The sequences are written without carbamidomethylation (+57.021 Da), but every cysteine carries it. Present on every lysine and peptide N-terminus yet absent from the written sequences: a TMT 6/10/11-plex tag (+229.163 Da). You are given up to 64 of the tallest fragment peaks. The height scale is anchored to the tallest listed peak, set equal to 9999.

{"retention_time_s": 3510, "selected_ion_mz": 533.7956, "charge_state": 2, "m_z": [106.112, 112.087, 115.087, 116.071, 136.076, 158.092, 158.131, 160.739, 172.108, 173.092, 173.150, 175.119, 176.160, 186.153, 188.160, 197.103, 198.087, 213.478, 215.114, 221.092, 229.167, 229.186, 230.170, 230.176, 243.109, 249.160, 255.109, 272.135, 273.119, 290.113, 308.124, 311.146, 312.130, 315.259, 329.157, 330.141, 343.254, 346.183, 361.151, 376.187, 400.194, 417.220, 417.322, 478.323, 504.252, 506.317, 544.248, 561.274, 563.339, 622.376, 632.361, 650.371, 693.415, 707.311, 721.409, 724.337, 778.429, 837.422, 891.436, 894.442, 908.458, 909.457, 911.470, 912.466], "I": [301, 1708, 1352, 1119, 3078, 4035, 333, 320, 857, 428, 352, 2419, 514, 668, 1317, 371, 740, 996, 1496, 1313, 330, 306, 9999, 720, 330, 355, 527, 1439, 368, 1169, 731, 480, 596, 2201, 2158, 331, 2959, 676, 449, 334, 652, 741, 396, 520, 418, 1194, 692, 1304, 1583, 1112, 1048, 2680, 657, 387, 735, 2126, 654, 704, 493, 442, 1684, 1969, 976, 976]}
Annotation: y1 (175.119); y4 (346.183); y5 (417.220); y6 (504.252); y7 (561.274); y8 (724.337); b1 (343.254); b2 (506.317); b3 (563.339); b4 (650.371); b5 (721.409); b6 (778.429); y1-NH3 (158.092); y2-NH3 (215.114); y3-NH3 (272.135); y4-NH3 (329.157); y5-NH3 (400.194); y7-NH3 (544.248); y8-NH3 (707.311); b4-H2O (632.361); a1 (315.259); a2 (478.323); a4 (622.376); a5 (693.415); internal YG (221.092); internal AGGG (243.109); internal GSAG (273.119); internal YGS-H2O (290.113); internal YGS (308.124); R-NH3 immonium (112.087); Y immonium (136.076); intact tag (230.170)
Proposed peptide: LYGSAGGGR, probability 99%
Modifications: only the fixed ones | Error: -0.3 ppm | Explained intensity: 71% | Taxon: Drosophila melanogaster | Observed mass: 1065.577 Da | Residues the ladder does not order: none

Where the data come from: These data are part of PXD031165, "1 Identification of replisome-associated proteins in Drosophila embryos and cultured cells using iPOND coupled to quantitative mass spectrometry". The sample material stems from Drosophila melanogaster. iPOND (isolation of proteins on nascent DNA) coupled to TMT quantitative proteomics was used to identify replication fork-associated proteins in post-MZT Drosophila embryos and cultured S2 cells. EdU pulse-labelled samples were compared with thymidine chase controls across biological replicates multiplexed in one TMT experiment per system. Conditions of this sample: material: whole embryos; time: 3-5 h after egg laying (post-MZT); extract: iPOND streptavidin pull-down of EdU-labelled nascent chromatin; multiplexed conditions: EdU pulse and thymidine chase replicates. Digestion: trypsin. The technique used to fragment the peptides was HCD.